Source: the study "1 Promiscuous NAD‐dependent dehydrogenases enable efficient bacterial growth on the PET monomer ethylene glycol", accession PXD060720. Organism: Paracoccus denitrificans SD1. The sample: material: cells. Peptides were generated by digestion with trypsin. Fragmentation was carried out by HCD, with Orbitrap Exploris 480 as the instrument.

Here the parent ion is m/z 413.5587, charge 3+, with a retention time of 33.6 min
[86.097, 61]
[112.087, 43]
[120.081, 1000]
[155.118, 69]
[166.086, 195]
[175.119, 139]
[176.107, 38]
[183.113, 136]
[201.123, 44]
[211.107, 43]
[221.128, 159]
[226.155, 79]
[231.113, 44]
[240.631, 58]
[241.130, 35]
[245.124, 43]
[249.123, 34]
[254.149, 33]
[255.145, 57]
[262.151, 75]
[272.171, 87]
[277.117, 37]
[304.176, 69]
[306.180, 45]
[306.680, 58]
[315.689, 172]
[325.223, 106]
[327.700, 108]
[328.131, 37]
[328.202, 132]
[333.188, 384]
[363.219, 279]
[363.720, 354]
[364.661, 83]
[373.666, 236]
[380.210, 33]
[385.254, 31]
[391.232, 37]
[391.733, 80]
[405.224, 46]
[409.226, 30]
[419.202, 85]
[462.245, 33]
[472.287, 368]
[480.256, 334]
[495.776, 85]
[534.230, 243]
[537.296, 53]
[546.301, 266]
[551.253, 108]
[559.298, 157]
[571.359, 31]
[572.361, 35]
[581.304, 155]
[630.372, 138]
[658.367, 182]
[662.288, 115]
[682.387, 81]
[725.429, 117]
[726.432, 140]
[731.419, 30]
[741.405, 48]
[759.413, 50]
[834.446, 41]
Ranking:
1. FTRPGVTFASR - 99%
Elemental formula: C56H87N17O15 | Calculated monoisotopic mass: 1237.6568 Da | Mass error: -2.0 ppm | Share of listed intensity explained: 50% | Backbone bonds with an ion: 9 of 10 | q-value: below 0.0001 | Species: Paracoccus denitrificans | Order taken from the database: P4-G5
Interpreted peaks:
175.119: y1
262.151: y2
333.188: y3
480.256: y4
240.631: y4++
581.304: y5
834.446: y8
495.776: y9++
546.301: y10++
249.123: b2
405.224: b3
559.298: b5
658.367: b6
759.413: b7
380.210: b7++
245.124: y2-NH3
462.245: y4-H2O
537.296: y10-H2O++
231.113: b2-H2O
741.405: b7-H2O
221.128: a2
630.372: a6
731.419: a7
183.113: internal-VT-H2O
201.123: internal-VT
254.149: internal-PGV
112.087: imm(R-NH3)
120.081: imm(F)